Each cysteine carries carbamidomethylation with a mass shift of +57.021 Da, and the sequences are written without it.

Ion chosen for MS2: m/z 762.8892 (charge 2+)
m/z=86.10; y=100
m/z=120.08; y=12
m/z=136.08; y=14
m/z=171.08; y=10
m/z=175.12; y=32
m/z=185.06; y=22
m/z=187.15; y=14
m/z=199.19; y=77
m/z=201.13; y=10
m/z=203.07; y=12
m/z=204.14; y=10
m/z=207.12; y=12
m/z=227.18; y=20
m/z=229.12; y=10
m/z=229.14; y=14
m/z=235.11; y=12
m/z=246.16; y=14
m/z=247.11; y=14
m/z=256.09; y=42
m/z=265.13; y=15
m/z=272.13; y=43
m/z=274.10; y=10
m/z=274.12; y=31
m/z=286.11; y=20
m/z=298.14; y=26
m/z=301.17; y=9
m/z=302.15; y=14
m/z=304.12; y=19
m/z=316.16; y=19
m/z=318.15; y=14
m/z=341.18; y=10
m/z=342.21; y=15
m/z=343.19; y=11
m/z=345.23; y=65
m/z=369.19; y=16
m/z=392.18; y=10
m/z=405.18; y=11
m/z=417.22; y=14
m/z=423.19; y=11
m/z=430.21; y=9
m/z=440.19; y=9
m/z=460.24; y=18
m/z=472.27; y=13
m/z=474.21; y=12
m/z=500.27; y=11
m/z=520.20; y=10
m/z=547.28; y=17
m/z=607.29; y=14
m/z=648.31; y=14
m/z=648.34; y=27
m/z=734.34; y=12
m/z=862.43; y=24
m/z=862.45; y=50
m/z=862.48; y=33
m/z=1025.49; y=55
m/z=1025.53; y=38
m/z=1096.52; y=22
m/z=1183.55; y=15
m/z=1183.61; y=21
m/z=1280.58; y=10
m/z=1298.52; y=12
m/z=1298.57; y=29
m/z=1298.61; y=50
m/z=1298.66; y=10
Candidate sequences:
1. IIDSAYTLTSDVAR (0.50)
2. IIDSAYTITSDVAR (0.50)
Leucine and isoleucine cannot be told apart here.
Measured neutral mass: 1523.764 Da
Ion assignments for the first candidate: y1 +R (175.12) | y2 +A (246.16) | y3 +V (345.23) | y4 +D (460.24) | y5 +S (547.28) | y6 +T (648.34) | y8 +TL (862.48) | y9 +Y (1025.53) | y10 +A (1096.52) | y11 +S (1183.61) | y12 +D (1298.61) | b2 +II (227.18) | b3 +D (342.21) | b5 +SA (500.27) | y2-NH3 (229.14) | y12-H2O (1280.58) | a2 (199.19) | internal TSD-H2O (286.11) | internal TSD (304.12) | internal SAYT (423.19)

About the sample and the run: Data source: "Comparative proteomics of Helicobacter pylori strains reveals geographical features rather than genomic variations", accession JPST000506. Experimental condition: organism: Helicobacter pylori. Digestion was done with trypsin.